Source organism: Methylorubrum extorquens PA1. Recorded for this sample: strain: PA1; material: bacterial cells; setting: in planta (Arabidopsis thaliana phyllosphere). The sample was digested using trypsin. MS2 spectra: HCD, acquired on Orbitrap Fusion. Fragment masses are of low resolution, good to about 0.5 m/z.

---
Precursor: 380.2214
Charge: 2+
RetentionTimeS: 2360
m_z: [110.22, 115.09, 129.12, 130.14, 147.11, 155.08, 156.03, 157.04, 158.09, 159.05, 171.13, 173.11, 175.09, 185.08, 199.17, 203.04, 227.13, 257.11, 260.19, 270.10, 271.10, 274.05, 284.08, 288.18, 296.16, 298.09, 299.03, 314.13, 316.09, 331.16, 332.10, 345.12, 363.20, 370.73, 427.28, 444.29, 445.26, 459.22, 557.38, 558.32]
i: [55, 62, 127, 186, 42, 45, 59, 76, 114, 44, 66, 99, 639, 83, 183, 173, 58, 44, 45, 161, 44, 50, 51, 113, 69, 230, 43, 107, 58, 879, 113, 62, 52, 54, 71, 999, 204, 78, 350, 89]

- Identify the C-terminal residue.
  Arginine (R)

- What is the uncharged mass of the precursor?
  The neutral mass is 758.428 Da, from (m/z − 1.00728) × 2.

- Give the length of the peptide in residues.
  Residue count: 7.

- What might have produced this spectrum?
  DSLIGVR, probability 99%

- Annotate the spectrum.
  157.04 -> y1-H2O, 158.09 -> y1-NH3, 175.09 -> y1 or a2, 185.08 -> b2-H2O, 203.04 -> b2, 257.11 -> y2-NH3, 274.05 -> y2, 288.18 -> a3, 298.09 -> b3-H2O, 314.13 -> y3-NH3, 316.09 -> b3, 331.16 -> y3, 427.28 -> y4-NH3, 444.29 -> y4, 445.26 -> y4 isotope, 557.38 -> y5, 558.32 -> y5 isotope

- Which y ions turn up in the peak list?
  y2, y3, y4 and y5.

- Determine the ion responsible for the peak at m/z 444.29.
  That's y4 at m/z 444.29, in other words the last 4 residues (IGVR), charge 1+.

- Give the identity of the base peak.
  That peak, m/z 444.29, is y4: the last 4 residues (IGVR), charge 1+.

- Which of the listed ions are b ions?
  b2 and b3.